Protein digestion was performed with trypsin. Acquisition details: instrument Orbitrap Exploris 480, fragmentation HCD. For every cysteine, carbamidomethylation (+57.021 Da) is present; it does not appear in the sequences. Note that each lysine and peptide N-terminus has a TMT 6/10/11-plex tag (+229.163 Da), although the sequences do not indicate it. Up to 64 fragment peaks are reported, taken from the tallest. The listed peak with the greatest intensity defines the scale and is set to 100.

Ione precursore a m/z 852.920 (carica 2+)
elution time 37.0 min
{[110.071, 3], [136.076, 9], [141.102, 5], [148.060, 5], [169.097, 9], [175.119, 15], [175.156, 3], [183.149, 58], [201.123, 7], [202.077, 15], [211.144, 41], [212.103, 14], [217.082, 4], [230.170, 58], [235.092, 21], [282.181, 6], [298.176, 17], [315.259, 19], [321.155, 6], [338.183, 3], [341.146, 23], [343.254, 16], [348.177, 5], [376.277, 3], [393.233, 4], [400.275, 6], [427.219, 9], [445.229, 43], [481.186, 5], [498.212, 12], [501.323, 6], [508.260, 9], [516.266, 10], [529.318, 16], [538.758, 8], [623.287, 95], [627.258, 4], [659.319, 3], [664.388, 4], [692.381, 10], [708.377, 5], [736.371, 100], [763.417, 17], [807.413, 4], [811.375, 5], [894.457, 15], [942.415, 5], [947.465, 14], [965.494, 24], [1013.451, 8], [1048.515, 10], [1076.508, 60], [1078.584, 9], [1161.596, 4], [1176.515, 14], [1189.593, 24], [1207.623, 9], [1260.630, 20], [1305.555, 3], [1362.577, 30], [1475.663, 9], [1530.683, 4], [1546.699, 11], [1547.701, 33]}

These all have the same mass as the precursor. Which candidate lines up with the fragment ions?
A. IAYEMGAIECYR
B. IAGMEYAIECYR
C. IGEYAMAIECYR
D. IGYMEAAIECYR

IGEYAMAIECYR (C).

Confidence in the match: 0.99
Peak labels:
m/z 230.170: tag ion
m/z 1362.577: y11
m/z 965.494: b7
m/z 315.259: a1
m/z 763.417: b5
m/z 529.318: b3
m/z 343.254: b1
m/z 175.119: y1
m/z 894.457: b6
m/z 1176.515: y9
m/z 498.212: y3
m/z 692.381: b4
m/z 136.076: immonium Y
m/z 1078.584: b8
m/z 1207.623: b9
m/z 1013.451: y8
m/z 501.323: a3
m/z 321.155: y2-NH3
m/z 400.275: b2
m/z 481.186: y3-NH3
m/z 942.415: y7
m/z 811.375: y6
m/z 627.258: y4
m/z 664.388: a4
m/z 338.183: y2
m/z 1305.555: y10